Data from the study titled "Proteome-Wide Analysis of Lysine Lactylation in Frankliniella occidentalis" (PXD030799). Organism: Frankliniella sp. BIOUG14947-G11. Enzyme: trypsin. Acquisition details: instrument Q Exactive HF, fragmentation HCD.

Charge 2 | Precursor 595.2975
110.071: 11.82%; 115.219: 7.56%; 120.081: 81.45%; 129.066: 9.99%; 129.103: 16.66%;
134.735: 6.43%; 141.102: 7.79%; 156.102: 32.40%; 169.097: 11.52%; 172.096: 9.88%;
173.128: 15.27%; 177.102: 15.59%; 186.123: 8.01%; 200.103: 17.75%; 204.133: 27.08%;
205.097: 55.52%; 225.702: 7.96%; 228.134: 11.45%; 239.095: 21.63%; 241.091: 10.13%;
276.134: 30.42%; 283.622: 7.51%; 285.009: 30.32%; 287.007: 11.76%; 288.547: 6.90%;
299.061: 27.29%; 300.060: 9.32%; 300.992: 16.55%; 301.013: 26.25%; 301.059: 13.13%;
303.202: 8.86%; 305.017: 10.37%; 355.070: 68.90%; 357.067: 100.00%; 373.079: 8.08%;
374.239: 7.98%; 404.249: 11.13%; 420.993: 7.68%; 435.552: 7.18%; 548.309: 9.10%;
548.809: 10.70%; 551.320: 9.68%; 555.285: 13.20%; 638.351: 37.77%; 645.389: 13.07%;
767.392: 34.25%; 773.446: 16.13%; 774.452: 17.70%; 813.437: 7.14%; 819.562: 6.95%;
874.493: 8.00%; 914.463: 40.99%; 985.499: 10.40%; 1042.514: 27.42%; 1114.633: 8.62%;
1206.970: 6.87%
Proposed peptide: FGAFESFK(lac)GK
Confidence: 90%
Chemical formula: C57H80N12O16
Calculated monoisotopic mass: 1188.5815 Da
Mass error: -0.9 ppm
Explained intensity: 38%
Backbone bonds with an ion: 8 of 9
Protein: Citrate transport protein (LOC113210934, A0A9C6TZT0)
Location: 119-128
Observed mass: 1188.580 Da
Assigned peaks:
120.081,imm. F
129.103,y1-H2O
177.102,a2
186.123,y2-H2O
204.133,y2
205.097,b2
276.134,b3
404.249,y3
551.320,y4
638.351,y5
767.392,y6
914.463,y7
985.499,y8
1042.514,y9